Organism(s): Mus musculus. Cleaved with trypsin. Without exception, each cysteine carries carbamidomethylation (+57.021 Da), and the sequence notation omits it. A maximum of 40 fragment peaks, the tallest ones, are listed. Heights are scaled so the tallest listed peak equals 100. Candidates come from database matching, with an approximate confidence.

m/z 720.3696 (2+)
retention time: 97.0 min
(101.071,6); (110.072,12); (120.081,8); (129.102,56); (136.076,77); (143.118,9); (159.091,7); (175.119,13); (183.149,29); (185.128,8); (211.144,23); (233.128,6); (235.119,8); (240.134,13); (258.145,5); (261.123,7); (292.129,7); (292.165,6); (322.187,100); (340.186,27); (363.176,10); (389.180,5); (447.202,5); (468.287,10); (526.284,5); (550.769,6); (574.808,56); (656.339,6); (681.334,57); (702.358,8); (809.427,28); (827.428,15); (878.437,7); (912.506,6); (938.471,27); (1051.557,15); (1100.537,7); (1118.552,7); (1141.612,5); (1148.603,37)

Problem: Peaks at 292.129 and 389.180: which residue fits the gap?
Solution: Spacing 97.051 -> proline (P), residue mass 97.053.

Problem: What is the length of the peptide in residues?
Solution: Residues: 12.

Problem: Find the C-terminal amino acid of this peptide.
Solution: That is arginine (R).

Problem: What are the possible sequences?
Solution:
- AGYPLEKPFDFR - 0.99

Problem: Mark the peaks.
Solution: 101.071 -> a_2, 120.081 -> imm. F, 136.076 -> imm. Y, 175.119 -> y_1, 183.149 -> int(PL-CO), 211.144 -> int(PL), 233.128 -> int(YP-CO), 240.134 -> int(EK-H2O), 258.145 -> int(EK), 261.123 -> int(YP), 292.129 -> b_3, 322.187 -> y_2, 340.186 -> int(PLE), 389.180 -> b_4, 526.284 -> y_8++, 550.769 -> b_10-H2O++, 574.808 -> y_9++, 656.339 -> y_10++, 681.334 -> y_5, 809.427 -> y_6, 938.471 -> y_7, 1051.557 -> y_8, 1100.537 -> b_10-H2O, 1118.552 -> b_10, 1148.603 -> y_9

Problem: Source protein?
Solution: Sphingosine-1-phosphate lyase 1 (Sgpl1, Q8R0X7), residues 329 to 340.

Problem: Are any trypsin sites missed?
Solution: Missed cleavages: none.

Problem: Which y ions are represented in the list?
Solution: y1, y2, y5, y6, y7, y8, y9 and y10.